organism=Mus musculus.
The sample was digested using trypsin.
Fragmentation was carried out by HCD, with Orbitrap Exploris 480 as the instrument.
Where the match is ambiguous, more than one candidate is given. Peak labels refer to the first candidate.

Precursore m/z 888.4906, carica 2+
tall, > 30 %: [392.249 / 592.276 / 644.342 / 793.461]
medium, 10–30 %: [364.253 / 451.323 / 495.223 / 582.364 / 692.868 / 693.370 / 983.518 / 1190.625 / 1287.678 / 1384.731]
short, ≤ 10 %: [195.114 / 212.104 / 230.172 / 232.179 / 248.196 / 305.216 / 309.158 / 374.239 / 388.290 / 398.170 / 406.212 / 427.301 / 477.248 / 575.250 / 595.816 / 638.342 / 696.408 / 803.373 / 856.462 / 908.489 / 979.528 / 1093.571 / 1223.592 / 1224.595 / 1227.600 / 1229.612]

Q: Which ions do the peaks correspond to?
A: 451.32: y1+; 582.36: y2+; 696.41: y3+; 793.46: y4+; 908.49: y5+; 979.53: y6+; 1093.57: y7+; 1190.63: y8+; 595.82: y8++; 1287.68: y9+; 644.34: y9++; 1384.73: y10+; 692.87: y10++; 392.25: b1+; 983.52: b7+; 364.25: a1+; 195.11: int PP; 212.10: int PN; 309.16: int PPN; 398.17: int PNAD; 406.21: int PPPN; 477.25: int PPPNA; 495.22: int PPNAD; 592.28: int PPPNAD; 305.22: intact tag; 693.37: y10++ M+1

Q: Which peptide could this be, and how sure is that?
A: (tmtpro)-SPPPNADPNMK(tmtpro)
Posterior probability: 0.99
Competing matches: -

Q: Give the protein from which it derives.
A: Far upstream element-binding protein 1 (Fubp1, Q91WJ8), residues 411 to 421.